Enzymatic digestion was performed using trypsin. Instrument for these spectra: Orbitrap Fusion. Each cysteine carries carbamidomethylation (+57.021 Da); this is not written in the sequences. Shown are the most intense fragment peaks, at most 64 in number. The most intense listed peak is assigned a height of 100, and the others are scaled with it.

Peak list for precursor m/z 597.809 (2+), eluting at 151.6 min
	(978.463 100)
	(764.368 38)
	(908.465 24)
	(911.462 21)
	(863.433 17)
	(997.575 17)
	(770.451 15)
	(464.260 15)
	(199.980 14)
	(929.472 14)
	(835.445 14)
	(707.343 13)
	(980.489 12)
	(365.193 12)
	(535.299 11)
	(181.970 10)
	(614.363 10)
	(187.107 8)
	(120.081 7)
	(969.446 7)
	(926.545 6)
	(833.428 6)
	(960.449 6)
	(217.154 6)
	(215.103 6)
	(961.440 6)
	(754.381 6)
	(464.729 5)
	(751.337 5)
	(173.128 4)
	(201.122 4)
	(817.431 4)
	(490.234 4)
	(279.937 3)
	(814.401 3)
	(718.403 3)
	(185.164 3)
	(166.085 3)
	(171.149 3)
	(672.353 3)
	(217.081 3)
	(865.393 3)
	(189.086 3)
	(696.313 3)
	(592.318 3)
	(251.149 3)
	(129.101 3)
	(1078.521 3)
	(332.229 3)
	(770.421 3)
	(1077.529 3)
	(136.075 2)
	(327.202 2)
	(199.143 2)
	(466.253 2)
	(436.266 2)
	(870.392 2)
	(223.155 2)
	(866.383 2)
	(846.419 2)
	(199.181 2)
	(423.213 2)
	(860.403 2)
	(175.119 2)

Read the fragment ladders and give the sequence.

Precursor m/z 597.809 at 2+ works out to 1193.603 Da neutral mass.

b ladder from the N-terminus, baseline proton = 1.007:
b? 365.193: +364.186 = a stretch of undetermined residues
b? 464.260: +99.067 = V
b? 535.299: +71.039 = A
b? 592.318: +57.019 = G
b? 707.343: +115.025 = D
b? 764.368: +57.025 = G
b? 863.433: +99.065 = V
b? 978.463: +115.030 = D
b? 1077.529: +99.066 = V
Step from the last b ion to MH+ less water: 99.07 = V

The steps fix (364.186 Da)VAGDGVDVV, where a mass stands for residues that they leave open.

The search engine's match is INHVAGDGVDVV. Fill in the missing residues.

364.186 Da is INH, whose residues add up to 364.186.
The whole peptide comes to 1193.604 Da, against 1193.603 measured.

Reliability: almost certain, 99%
Peak annotations: {"VD-CO internal": 187.107, "y2-H2O": 199.143, "VD internal": 215.103, "y2": 217.154, "b3": 365.193, "b9-H2O 2+": 423.213, "a4": 436.266, "b4": 464.260, "b5": 535.299, "b6": 592.318, "b7": 707.343, "b8": 764.368, "a9": 835.445, "b9": 863.433, "b10-H2O": 960.449, "b10-NH3": 961.440, "b10": 978.463, "b11": 1077.529}